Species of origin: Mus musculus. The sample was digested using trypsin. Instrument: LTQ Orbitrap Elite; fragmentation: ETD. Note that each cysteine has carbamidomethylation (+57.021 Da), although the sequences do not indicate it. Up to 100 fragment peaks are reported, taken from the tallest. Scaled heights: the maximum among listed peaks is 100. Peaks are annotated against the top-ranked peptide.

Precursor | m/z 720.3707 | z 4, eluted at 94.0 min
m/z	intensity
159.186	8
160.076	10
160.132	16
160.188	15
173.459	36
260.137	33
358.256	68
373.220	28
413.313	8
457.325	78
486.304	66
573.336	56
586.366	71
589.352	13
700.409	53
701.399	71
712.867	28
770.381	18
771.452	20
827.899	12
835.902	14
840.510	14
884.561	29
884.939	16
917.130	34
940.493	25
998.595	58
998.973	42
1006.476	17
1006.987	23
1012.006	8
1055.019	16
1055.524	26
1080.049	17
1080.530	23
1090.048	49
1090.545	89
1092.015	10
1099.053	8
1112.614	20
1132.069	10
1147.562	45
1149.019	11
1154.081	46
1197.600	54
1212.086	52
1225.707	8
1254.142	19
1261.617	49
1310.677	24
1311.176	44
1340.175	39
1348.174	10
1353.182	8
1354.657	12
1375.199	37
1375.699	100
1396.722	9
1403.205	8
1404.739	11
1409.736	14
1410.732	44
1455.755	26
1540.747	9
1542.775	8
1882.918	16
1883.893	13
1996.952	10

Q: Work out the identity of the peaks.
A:
ion	m/z
y5	589.352
z2	260.137
z3	373.220
z4	486.304
z5	573.336
z6	701.399
z12	1310.677
z13++	712.867
z14++	770.381
z15++	827.899
z19++	1055.019
z20++	1090.545
z21++	1147.562
z22++	1212.086
z23++	1261.617
c3	358.256
c4	457.325
c5	586.366
c6	700.409
c7	771.452
c10	1112.614
c11	1225.707
c13	1455.755
c19++	1012.006
c20++	1090.048
c21++	1154.081
c22++	1197.600
c23++	1254.142
c25++	1375.199
c25+++	917.130
z17+H	1882.918
z18+H	1996.952
z19++ M+1	1055.524
c25++ M+1	1375.699

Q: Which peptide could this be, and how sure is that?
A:
* LARVENALNNLDDNPSPGDRQSLLEK | high, 99%

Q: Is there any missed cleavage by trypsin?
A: Cleavage did not occur after R3 and R20; the total is 2.